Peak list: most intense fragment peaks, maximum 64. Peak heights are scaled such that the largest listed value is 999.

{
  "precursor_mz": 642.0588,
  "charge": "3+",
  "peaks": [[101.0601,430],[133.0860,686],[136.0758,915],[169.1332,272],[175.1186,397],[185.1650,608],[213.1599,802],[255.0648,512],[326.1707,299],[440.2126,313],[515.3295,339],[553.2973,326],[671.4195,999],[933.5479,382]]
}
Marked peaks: 136.0758: Imm-Y, 175.1186: y1, 185.1650: a2, 213.1599: b2, 326.1707: internal PVE, 440.2126: internal PVEN, 515.3295: y4, 553.2973: internal PVENI, 671.4195: y6, 933.5479: y8
Hits:
#1 VLLPVENILYVGVLLNR, probable
Explained intensity: 74%
Bond coverage: 5 of 16
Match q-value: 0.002
Neutral mass: 1923.155 Da
Stretches of unproven order: V1-L2, L3-L9, Y10-V11, G12-V13, L14-N16

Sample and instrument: The sample was taken from Rattus norvegicus. Protease for the digest: trypsin.